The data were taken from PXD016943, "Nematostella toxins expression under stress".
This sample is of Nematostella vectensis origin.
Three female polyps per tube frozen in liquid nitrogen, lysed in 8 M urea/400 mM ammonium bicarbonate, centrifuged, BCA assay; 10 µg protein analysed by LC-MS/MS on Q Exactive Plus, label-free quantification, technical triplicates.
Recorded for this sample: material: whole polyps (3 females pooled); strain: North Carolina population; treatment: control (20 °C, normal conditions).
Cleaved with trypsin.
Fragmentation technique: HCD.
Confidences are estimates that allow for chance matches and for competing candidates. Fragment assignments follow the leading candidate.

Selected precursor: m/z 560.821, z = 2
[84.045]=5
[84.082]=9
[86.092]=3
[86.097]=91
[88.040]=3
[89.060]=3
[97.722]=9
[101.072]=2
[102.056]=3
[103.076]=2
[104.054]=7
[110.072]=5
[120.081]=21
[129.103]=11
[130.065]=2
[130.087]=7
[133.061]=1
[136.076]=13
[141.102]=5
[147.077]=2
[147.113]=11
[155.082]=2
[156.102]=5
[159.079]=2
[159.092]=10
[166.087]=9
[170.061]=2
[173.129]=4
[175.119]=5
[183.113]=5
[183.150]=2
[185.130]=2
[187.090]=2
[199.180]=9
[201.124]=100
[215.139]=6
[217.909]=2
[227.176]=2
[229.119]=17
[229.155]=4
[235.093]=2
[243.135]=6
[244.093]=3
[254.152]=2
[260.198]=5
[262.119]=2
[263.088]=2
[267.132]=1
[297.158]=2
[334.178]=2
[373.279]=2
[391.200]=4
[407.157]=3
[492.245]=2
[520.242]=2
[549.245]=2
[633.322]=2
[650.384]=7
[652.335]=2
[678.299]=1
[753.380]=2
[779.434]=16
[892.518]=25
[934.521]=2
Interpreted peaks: 147.113 -> y(1) +K; 260.198 -> y(2) +L; 373.279 -> y(3) +L; 650.384 -> y(5) +NY; 779.434 -> y(6) +E; 892.518 -> y(7) +L; 229.119 -> b(2) +DI; 129.103 -> y(1)-H2O; 130.087 -> y(1)-NH3; 88.040 -> a(1); 201.124 -> a(2); 199.180 -> int(IL-CO); 215.139 -> int(LE-CO); 227.176 -> int(IL); 243.135 -> int(LE); 244.093 -> int(EN); 391.200 -> int(NYL); 407.157 -> int(ENY); 520.242 -> int(LENY); 84.045 -> Imm-E-H2O; 84.082 -> Imm-K-NH3; 86.097 -> Imm-L/I; 102.056 -> Imm-E; 136.076 -> Imm-Y
Possible peptides: {"DILENYLLK": "99%"}
Elemental formula: C52H85N11O16
Calculated monoisotopic mass: 1119.6176 Da
Explained intensity: 72%
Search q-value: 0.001
From protein: 14-3-3 domain-containing protein (NEMVEDRAFT_v1g165473, A7S252)
Protein's organism: Nematostella vectensis
Termini: one end was not made by the enzyme